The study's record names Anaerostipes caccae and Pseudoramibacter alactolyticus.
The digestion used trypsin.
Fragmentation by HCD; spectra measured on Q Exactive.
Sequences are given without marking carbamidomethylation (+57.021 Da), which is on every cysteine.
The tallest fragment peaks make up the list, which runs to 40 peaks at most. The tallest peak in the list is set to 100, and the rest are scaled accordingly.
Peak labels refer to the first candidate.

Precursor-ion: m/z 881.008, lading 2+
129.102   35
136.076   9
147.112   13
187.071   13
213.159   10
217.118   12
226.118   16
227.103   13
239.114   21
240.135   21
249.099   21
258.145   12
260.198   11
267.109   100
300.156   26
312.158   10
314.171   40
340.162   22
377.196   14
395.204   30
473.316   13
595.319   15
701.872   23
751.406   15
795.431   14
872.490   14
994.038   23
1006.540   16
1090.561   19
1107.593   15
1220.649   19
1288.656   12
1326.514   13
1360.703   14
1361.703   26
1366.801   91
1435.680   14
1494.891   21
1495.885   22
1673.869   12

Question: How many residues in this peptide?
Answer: 15 residues.

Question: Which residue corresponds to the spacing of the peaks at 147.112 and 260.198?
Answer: The gap comes to 113.086. The residue that fits is leucine or isoleucine (L/I), residue mass 113.084.

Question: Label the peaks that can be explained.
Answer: y1 = 147.112; y2 = 260.198; y4 = 473.316; y12 = 1366.801; y13 = 1494.891; b2 = 267.109; b3 = 395.204; b9 = 1090.561; b10^2 = 595.319; b12^2 = 701.872; b13^2 = 751.406; y1-H2O = 129.102; b2-H2O = 249.099; b3-H2O = 377.196; a2 = 239.114; precursor-NH3^2 = 872.490; internal VI = 213.159; internal PE = 227.103; internal EK-H2O = 240.135; internal EK = 258.145; y13 M+1 = 1495.885

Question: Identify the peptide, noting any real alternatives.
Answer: HEKPEVIEQVVNVIK [good]

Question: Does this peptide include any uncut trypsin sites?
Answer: None.